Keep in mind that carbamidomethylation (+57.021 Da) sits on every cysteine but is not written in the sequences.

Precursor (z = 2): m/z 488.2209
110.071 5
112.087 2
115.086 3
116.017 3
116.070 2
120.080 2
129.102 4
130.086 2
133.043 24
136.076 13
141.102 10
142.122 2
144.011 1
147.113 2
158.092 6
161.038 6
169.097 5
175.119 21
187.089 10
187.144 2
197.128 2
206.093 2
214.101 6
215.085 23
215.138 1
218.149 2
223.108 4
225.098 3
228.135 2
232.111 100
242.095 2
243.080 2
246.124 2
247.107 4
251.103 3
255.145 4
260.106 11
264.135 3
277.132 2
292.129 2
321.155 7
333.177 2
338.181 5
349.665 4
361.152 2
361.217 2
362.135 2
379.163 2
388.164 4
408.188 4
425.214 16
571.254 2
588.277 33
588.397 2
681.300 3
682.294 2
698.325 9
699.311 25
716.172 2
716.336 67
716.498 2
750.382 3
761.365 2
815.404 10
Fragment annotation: 175.119 [y1], 338.181 [y2], 425.214 [y3], 588.277 [y4], 716.336 [y5], 815.404 [y6], 260.106 [b2], 388.164 [b3], 158.092 [y1-NH3], 321.155 [y2-NH3], 408.188 [y3-NH3], 571.254 [y4-NH3], 698.325 [y5-H2O], 699.311 [y5-NH3], 349.665 [y5-H2O²⁺], 242.095 [b2-H2O], 133.043 [a1], 232.111 [a2], 223.108 [int. YS-CO], 228.135 [int. VQ], 251.103 [int. YS], 264.135 [int. QY-CO], 292.129 [int. QY], 361.152 [int. QYS-H2O], 379.163 [int. QYS], 112.087 [immonium R-NH3], 136.076 [immonium Y]
Best candidate: CVQYSYR
How sure: 99%
Runners-up: nothing close
Modified residues: only the fixed ones | Molecular formula: C42H62N12O13S | Calculated mass: 974.4280 Da | Error: -0.8 ppm | Matched intensity: 75% | Bonds covered: 6 of 6 | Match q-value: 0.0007 | Protein: Low-density lipoprotein receptor-related protein 2 (LRP2, P98164) | Location: 2753-2759 | Residues the ladder does not order: none

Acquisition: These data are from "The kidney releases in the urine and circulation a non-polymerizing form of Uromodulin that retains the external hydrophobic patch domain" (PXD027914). The sample was taken from Homo sapiens. The sample: material: urine; method: Orbitrap Exploris 480, FAIMS 3 compensation voltages, 180 min gradient. The protease here was trypsin. Which fragmentation method? HCD.